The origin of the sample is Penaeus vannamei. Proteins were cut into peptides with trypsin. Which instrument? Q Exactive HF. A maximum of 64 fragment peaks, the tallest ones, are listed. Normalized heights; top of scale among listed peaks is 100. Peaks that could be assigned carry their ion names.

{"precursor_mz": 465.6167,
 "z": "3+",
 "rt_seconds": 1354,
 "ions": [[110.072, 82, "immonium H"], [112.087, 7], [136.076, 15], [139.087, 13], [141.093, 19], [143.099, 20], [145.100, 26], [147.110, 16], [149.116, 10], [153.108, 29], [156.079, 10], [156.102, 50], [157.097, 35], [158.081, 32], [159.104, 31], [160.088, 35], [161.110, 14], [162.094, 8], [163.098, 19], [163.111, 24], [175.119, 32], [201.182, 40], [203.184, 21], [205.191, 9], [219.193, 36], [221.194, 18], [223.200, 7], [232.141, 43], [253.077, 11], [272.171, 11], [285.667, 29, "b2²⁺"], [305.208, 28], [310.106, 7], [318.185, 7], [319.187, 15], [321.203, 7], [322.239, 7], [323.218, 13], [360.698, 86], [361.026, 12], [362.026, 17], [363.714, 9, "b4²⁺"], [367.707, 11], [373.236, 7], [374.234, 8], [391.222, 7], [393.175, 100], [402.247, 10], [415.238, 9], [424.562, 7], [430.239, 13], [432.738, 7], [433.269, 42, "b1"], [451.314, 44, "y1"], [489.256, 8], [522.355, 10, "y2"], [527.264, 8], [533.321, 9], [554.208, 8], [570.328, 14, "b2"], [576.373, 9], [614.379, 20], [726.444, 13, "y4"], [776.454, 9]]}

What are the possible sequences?
[+304.2054]-QHVGFAK[+304.2054]
Reliability: confident, 99%